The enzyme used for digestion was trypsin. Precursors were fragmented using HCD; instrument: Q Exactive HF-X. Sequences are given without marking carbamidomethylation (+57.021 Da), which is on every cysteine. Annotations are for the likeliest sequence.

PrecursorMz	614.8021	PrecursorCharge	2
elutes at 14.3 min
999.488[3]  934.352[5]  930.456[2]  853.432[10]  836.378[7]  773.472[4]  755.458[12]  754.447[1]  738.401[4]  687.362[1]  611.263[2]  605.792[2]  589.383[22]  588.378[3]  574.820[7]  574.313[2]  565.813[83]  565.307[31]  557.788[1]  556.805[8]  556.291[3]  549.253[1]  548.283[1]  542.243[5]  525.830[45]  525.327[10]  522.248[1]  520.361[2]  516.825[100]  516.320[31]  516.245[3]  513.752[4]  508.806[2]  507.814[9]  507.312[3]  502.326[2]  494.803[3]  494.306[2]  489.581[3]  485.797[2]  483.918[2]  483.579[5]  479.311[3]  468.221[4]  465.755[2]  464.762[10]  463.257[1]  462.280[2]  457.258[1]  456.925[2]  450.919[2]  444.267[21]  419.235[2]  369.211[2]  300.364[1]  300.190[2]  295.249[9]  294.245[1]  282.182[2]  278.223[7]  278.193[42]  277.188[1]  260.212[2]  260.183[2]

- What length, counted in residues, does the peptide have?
  9 residues.

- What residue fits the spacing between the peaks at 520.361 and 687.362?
  They sit 167.001 apart, and that matches serine (S) with phosphorylation (residue mass 166.998).

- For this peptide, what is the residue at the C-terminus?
  Arginine, R.

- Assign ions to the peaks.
  260.183	y2-H2O
278.193	y2
278.223	b2-NH3
295.249	b2
444.267	y4-H3PO4
520.361	b4
542.243	y4
565.813	parent-H3PO4(2+)
589.383	b5-H3PO4
605.792	parent-H2O(2+)
611.263	y5-H3PO4
687.362	b5
836.378	y7-H3PO4
853.432	b7-H3PO4
934.352	y7

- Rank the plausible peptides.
  K[+4.0251]R[+6.0201]PQS[+79.9663]PS[+79.9663]PR[+6.0201]
Probability: 99%
Other candidates: none close

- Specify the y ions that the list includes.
  y2, y4 and y7.

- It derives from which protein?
  Protein SCAF11 (SCAF11, Q99590), residues 812 to 820.